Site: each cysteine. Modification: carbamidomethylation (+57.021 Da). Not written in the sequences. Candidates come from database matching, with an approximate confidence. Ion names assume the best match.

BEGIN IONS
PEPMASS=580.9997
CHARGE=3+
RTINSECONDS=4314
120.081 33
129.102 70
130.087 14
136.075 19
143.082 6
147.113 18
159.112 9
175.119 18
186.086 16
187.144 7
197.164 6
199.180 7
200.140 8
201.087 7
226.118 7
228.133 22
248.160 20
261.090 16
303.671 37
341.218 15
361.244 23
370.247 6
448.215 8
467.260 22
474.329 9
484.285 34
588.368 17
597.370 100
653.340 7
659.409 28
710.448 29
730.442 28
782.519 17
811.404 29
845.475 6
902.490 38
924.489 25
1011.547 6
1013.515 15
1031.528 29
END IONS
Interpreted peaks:
m/z 147.113: y1 +K
m/z 248.160: y2 +T
m/z 361.244: y3 +L
m/z 474.329: y4 +I
m/z 588.368: y5 +N
m/z 659.409: y6 +A
m/z 730.442: y7 +A
m/z 845.475: y8 +D
m/z 902.490: y9 +G
m/z 1031.528: y10 +E
m/z 370.247: b3 +KQI
m/z 484.285: b4 +N
m/z 597.370: b5 +L
m/z 710.448: b6 +L
m/z 1011.547: b9 +EGD
m/z 129.102: y1-H2O
m/z 130.087: y1-NH3
m/z 1013.515: y10-H2O
m/z 120.081: b2-H2O^2
m/z 467.260: b4-NH3
m/z 143.082: internal-AA
m/z 186.086: internal-AN
m/z 200.140: internal-IN-CO
m/z 228.133: internal-IN
m/z 341.218: internal-INL
Proposed peptide: KQINLLEGDAANILTK
Est. probability: 0.99
Also possible: none in contention
Modifications: none | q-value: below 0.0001 | Taxon: Streptococcus mutans | Measured neutral mass: 1739.977 Da

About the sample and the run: Sample from Streptococcus mutans serotype C. Recorded for this sample: material: cytoplasmic membrane; medium: Terleckyj defined medium; genotype: wild type. Proteins were subjected to digestion with trypsin. Measured on Q Exactive HF.